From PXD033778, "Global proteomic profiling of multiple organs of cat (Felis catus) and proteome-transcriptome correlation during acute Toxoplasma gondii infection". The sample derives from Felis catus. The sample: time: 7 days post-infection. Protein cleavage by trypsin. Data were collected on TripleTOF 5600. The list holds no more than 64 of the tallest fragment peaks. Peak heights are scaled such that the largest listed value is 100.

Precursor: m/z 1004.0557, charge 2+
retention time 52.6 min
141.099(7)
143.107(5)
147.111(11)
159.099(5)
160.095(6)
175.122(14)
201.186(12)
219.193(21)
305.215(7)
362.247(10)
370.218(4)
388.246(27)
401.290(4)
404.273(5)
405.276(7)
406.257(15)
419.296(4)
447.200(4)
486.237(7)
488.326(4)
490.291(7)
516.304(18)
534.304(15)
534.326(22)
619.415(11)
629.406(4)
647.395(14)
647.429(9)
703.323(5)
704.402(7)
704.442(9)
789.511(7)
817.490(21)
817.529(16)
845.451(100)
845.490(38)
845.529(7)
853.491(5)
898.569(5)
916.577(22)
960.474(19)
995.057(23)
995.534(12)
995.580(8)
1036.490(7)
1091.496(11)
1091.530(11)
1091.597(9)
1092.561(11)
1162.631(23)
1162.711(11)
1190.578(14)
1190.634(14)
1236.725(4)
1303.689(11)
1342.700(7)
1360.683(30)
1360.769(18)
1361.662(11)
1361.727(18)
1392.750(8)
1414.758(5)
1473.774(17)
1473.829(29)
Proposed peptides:
* [iTRAQ8plex]-TQLGLVMDGWNSLIR - high
PTMs: an iTRAQ 8-plex tag on the N-terminus
Molecular formula: C82[13C]7H147N24[15N]O25S
Monoisotopic mass: 2006.0926 Da
Mass error: +2.1 ppm
Bonds covered: 11 of 14
Protein match: Phosphatidylinositol-3-phosphatase SAC1 (SACM1L, A0ABI8ALI2)
Residues: 466-480
Measured neutral mass: 2006.097 Da
Residues the ladder does not order: G9-N11
Peak assignments:
141.099(7) = unassigned
143.107(5) = unassigned
147.111(11) = unassigned
159.099(5) = unassigned
160.095(6) = unassigned
175.122(14) = y1
201.186(12) = unassigned
219.193(21) = unassigned
305.215(7) = unassigned
362.247(10) = unassigned
370.218(4) = unassigned
388.246(27) = unassigned
401.290(4) = y3
404.273(5) = unassigned
405.276(7) = unassigned
406.257(15) = b1
419.296(4) = unassigned
447.200(4) = unassigned
486.237(7) = unassigned
488.326(4) = y4
490.291(7) = unassigned
516.304(18) = b2-18
534.304(15) = unassigned
534.326(22) = b2
619.415(11) = a3
629.406(4) = unassigned
647.395(14) = b3
647.429(9) = unassigned
703.323(5) = unassigned
704.402(7) = unassigned
704.442(9) = unassigned
789.511(7) = a5
817.490(21) = b5
817.529(16) = unassigned
845.451(100) = y7
845.490(38) = unassigned
845.529(7) = unassigned
853.491(5) = unassigned
898.569(5) = b6-18
916.577(22) = b6
960.474(19) = y8
995.057(23) = p-18^2
995.534(12) = p-17^2
995.580(8) = unassigned
1036.490(7) = unassigned
1091.496(11) = unassigned
1091.530(11) = y9
1091.597(9) = unassigned
1092.561(11) = unassigned
1162.631(23) = b8
1162.711(11) = unassigned
1190.578(14) = y10
1190.634(14) = unassigned
1236.725(4) = unassigned
1303.689(11) = y11
1342.700(7) = y12-18
1360.683(30) = y12
1360.769(18) = unassigned
1361.662(11) = unassigned
1361.727(18) = unassigned
1392.750(8) = unassigned
1414.758(5) = unassigned
1473.774(17) = y13
1473.829(29) = unassigned